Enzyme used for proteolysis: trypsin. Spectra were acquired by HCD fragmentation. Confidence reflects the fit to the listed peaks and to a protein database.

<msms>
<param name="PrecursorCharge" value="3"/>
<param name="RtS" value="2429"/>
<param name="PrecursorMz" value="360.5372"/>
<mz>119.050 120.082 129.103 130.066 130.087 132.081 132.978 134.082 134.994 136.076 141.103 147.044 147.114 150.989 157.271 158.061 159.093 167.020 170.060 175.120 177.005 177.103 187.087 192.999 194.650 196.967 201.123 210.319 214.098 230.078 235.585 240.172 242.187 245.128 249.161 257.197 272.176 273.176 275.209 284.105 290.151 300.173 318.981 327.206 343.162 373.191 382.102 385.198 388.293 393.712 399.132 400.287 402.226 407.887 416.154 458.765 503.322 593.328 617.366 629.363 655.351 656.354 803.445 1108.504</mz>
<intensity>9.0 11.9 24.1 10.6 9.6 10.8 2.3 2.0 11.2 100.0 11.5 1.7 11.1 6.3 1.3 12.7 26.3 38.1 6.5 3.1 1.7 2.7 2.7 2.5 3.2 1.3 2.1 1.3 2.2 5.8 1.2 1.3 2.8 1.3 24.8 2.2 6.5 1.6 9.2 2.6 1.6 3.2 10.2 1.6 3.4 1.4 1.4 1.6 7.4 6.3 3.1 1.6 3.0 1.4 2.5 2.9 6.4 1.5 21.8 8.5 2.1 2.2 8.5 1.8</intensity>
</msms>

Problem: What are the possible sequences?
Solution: YLWNN[Deamidated]IKK, very strong, 98%

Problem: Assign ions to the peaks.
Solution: y1-H2O (129.103) | y1-NH3 (130.087) | Y immonium (136.076) | y1 (147.114) | W immonium (159.093) | y3^2 (194.650) | int(NN[Deamidated]) (230.078) | int(IK) (242.187) | a2 (249.161) | y2-H2O (257.197) | int(LW-CO) (272.176) | y2 (275.209) | int(LW) (300.173) | int(NN[Deamidated]I) (343.162) | y3 (388.293) | y6-NH3^2 (393.712) | y6^2 (402.226) | y7^2 (458.765) | y4 (503.322) | y5 (617.366) | y6 (803.445)

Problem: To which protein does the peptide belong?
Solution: Calpain small subunit 2 (CAPNS2, Q96L46), residues 146 to 153.

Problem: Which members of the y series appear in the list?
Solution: y1, y2, y3, y4, y5, y6 and y7.